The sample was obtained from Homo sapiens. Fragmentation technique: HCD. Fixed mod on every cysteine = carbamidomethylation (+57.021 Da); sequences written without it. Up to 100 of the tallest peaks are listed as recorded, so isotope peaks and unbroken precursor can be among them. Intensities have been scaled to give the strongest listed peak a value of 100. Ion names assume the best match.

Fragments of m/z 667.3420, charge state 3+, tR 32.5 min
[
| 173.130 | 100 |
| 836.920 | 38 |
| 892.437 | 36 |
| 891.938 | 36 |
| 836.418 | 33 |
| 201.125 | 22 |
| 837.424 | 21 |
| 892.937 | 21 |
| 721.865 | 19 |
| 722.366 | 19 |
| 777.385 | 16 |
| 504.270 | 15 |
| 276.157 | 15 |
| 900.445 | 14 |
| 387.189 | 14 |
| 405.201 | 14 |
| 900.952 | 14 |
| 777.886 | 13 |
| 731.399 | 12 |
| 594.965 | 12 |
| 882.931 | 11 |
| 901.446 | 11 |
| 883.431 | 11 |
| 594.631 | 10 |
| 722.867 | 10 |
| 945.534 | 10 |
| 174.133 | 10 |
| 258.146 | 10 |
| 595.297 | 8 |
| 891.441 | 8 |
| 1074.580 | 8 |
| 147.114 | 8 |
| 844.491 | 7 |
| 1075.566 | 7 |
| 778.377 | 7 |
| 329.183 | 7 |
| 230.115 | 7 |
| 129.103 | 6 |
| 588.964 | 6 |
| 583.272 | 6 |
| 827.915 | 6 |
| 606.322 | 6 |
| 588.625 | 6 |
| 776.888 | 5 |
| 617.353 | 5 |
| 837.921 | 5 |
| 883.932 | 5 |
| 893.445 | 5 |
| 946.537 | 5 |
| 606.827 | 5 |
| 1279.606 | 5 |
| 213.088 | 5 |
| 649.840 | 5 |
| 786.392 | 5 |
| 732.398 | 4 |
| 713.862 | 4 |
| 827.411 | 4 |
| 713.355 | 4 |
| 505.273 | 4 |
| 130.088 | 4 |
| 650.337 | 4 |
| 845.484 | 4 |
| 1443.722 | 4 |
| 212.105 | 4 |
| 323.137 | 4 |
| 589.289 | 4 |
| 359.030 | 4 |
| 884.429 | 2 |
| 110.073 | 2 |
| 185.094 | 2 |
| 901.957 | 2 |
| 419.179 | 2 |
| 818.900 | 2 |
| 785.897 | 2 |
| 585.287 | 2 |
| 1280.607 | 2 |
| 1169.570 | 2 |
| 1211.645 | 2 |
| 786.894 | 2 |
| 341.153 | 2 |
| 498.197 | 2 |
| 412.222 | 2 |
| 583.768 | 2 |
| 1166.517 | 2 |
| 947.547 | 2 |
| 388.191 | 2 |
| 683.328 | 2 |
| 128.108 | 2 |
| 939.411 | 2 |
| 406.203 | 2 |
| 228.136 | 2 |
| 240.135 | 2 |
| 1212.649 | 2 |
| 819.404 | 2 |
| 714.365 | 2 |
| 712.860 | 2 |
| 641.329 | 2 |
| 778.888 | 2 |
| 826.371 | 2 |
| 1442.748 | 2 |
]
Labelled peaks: immonium H 110.073; y_1-H2O 129.103; y_1-NH3 130.088; y_1 147.114; a_2 173.130; a_2 M+1 174.133; b_2 201.125; int(QT-H2O) 212.105; int(LN) 228.136; int(QT) 230.115; y_2-H2O 258.146; y_2 276.157; b_3 329.183; y_3-H2O 387.189; y_3-H2O M+1 388.191; y_3 405.201; y_3 M+1 406.203; b_4-H2O 412.222; y_4 504.270; y_4 M+1 505.273; y_10++ 606.322; y_10++ M+1 606.827; y_5 617.353; y_11-NH3++ 641.329; y_11++ 649.840; y_11++ M+1 650.337; b_13-H2O++ 683.328; y_13-H2O++ 712.860; y_13-NH3++ 713.355; y_13-NH3++ M+1 713.862; y_13-NH3++ M+2 714.365; y_13++ 721.865; y_13++ M+1 722.366; y_13++ M+2 722.867; y_6 731.399; y_6 M+1 732.398; y_14-H2O++ 776.888; y_14-NH3++ 777.385; y_14-NH3++ M+1 777.886; y_14++ 785.897; y_15-H2O++ 827.411; y_15-NH3++ 827.915; y_15++ 836.418; y_15++ M+1 836.920; y_15++ M+2 837.424; y_15++ M+3 837.921; y_7 844.491; y_16-H2O++ 891.441; y_16-NH3++ 891.938; y_16-NH3++ M+1 892.437; y_16-NH3++ M+2 892.937; y_16-NH3++ M+3 893.445; y_16++ 900.445; y_16++ M+1 900.952; y_16++ M+2 901.446; y_8 945.534; y_8 M+1 946.537; y_8 M+2 947.547; y_9 1074.580; y_10 1211.645; y_10 M+1 1212.649
Candidates:
  SLQTQGSSHETLNIVEEK (very strong, 99%)
Chemical formula: C83H138N24O33
Calculated mass: 1998.9858 Da
Share of listed intensity explained: 80%
From protein: Band 4.1-like protein 2 (EPB41L2, O43491)
Position in protein: 676-693
Organism: Homo sapiens
Neutral mass: 1999.004 Da